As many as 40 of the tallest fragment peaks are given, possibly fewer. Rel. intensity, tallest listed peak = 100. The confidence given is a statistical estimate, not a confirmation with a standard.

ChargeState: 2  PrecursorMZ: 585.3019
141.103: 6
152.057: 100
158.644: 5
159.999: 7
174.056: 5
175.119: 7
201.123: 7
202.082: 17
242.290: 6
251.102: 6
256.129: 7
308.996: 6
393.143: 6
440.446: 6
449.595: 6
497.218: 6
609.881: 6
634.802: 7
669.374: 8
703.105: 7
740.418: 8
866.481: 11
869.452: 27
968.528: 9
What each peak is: y1 at 175.119; y5 at 669.374; y6 at 740.418; y7 at 869.452; y8 at 968.528; b2 at 202.082
Possible sequences: {"SNVEAIAFYR": 0.99}
Modified residues: none; Precursor error: +1.3 ppm; Intensity explained: 27%; Bond coverage: 5 of 9; From protein: ATP-binding cassette sub-family D member 4 (pmp-3, F5GUC6); Residues the ladder does not order: S1-N2, I6-Y9

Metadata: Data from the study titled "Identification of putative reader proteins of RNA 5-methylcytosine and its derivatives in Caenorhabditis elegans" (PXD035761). The sample material stems from Caenorhabditis elegans. Experimental condition: material: whole worm lysate, RNA bait pulldown; time: gravid adult; medium: NGM plates with E. coli HB101. The proteins were cleaved with trypsin. Spectra were acquired on Q Exactive. Where isotope peaks gave a fragment's charge, it was converted to its singly charged m/z.